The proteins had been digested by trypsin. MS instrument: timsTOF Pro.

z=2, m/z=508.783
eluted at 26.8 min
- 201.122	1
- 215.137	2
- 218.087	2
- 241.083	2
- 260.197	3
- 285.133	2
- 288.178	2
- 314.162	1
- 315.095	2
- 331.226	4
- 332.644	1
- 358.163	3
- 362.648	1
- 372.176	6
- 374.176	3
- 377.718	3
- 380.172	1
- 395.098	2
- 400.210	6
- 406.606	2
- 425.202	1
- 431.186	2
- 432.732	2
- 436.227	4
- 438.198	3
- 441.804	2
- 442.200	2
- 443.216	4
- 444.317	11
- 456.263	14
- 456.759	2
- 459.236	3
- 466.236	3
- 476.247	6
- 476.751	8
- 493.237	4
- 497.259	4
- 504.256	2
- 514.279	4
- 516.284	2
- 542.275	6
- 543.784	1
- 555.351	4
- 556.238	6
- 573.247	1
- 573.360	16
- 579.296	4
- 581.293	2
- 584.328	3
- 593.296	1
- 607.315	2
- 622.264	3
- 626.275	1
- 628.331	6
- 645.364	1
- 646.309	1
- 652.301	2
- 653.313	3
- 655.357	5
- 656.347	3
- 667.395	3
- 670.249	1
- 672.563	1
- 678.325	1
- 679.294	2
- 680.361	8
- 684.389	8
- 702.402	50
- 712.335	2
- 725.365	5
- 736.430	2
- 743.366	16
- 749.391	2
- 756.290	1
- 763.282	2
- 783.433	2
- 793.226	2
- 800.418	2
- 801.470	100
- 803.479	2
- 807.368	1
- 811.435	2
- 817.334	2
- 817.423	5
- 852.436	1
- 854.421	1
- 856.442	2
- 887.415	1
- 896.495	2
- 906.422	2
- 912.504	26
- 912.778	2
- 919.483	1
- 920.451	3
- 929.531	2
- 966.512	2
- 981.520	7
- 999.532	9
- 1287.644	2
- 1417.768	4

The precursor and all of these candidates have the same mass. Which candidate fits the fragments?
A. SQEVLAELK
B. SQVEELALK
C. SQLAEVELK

Best fit: B

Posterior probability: 0.99
What each peak is: 801.470 y7, 702.402 y6, 912.504 y8-NH3, 573.360 y5, 456.263 y8-H2O²⁺, 444.317 y4, 684.389 y6-H2O, 372.176 int(EEL), 555.351 y5-H2O, 443.216 int(EELA), 260.197 y2, 358.163 int(VEE), 929.531 y8, 456.759 y8-NH3²⁺, 573.247 b5